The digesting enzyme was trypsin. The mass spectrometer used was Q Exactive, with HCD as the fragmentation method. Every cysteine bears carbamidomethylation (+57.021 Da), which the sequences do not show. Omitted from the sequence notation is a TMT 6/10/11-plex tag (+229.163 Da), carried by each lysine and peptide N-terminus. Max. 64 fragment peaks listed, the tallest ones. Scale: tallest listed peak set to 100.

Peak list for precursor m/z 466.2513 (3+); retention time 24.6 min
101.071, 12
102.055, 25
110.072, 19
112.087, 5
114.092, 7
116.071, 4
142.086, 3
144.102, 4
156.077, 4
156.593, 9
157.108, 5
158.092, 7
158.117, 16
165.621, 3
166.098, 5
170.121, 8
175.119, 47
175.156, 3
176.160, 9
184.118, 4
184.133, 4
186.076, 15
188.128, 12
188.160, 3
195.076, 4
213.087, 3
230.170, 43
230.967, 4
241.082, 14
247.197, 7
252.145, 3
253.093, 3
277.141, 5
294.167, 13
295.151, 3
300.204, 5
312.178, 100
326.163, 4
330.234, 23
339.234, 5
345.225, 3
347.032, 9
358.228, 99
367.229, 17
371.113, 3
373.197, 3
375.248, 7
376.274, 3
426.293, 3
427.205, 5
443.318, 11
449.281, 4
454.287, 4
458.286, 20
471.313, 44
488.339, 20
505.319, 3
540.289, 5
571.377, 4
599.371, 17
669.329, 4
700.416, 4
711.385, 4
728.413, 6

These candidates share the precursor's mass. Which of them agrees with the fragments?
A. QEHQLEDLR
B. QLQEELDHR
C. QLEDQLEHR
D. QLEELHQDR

Choose B, QLQEELDHR.

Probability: 99%
Peak labels: 101.071 -> imm Q | 102.055 -> imm E | 110.072 -> imm H | 112.087 -> imm R-NH3 | 156.593 -> y2++ | 157.108 -> y1-H2O | 158.092 -> y1-NH3 | 175.119 -> y1 | 230.170 -> whole tag | 253.093 -> int. DH | 294.167 -> y2-H2O | 295.151 -> y2-NH3 | 312.178 -> y2 | 326.163 -> y5-H2O++ | 330.234 -> a1 | 358.228 -> b1 | 427.205 -> y3 | 443.318 -> a2 | 454.287 -> b2-NH3 | 471.313 -> b2 | 540.289 -> y4 | 571.377 -> a3 | 599.371 -> b3 | 669.329 -> y5 | 700.416 -> a4 | 711.385 -> b4-NH3 | 728.413 -> b4